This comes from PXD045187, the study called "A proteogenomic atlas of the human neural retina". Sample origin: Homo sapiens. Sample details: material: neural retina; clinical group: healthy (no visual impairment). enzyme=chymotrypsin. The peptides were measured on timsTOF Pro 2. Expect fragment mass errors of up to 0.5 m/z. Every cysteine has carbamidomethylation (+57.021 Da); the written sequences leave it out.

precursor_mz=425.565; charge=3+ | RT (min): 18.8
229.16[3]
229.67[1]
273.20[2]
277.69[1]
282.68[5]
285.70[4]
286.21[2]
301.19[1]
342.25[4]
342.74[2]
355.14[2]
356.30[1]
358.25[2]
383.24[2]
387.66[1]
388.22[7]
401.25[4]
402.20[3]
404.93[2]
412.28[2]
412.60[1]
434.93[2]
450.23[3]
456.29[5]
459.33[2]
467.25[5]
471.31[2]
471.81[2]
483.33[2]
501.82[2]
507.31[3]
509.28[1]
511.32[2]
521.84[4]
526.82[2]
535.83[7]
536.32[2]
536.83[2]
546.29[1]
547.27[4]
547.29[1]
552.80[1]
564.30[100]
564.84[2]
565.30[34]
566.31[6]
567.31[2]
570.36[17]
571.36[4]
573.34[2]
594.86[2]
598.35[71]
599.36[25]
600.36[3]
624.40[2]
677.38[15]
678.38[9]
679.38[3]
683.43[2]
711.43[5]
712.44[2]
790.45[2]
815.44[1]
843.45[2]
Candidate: SGRSPLLPREY
Est. probability: 99%
Modifications: none
Chemical formula: C56H91N17O17
Theoretical neutral mass: 1273.6779 Da
Explained intensity: 62%
Peptide ends: one end was not made by the enzyme
Residues the ladder does not order: S1-S4, P5-L6, R9-Y11
Annotated peaks:
282.68: y4++
388.22: b4
404.93: b8++
450.23: y3-NH3
564.30: y4
570.36: a6
598.35: b6
599.36: b6 iso1
677.38: y5
678.38: y5 iso1
711.43: b7
712.44: b7 iso1